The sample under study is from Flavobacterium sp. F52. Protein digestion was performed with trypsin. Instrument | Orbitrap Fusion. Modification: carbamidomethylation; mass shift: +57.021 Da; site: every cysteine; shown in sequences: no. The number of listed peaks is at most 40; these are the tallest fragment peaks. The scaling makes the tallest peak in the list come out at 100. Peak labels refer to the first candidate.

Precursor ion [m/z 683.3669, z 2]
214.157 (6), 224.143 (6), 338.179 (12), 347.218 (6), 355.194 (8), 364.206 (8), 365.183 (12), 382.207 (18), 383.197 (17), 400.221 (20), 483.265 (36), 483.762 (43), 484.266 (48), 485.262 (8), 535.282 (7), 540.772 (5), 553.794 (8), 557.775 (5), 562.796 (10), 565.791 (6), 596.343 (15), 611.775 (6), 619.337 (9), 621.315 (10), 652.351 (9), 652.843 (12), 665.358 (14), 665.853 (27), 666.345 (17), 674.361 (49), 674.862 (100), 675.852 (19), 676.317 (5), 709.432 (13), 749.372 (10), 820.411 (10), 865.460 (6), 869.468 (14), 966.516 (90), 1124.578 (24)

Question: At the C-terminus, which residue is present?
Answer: K, lysine.

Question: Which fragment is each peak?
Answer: y_4 = 483.265 | y_5 = 596.343 | y_6 = 709.432 | y_7 = 869.468 | y_8 = 966.516 | y_8(2+) = 483.762 | y_10 = 1124.578 | y_10(2+) = 562.796 | y_11(2+) = 619.337 | b_4 = 400.221 | y_10-H2O(2+) = 553.794 | b_2-H2O = 224.143 | b_4-H2O = 382.207 | b_4-NH3 = 383.197 | b_8-H2O = 865.460 | b_10-H2O(2+) = 565.791 | a_2 = 214.157 | parent-H2O(2+) = 674.361 | parent-NH3(2+) = 674.862 | PCLIH internal = 621.315 | PCLIHQ internal = 749.372 | y_8(2+) M+1 = 484.266

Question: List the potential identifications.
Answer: QLGTPCLIHQAK
Reliability: 0.99

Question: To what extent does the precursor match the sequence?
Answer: Theoretical m/z = 683.3690, thus error = -3.1 ppm.

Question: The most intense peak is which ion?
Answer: m/z 674.862 represents parent-NH3(2+), namely the whole peptide after loss of ammonia.

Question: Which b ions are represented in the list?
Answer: b4.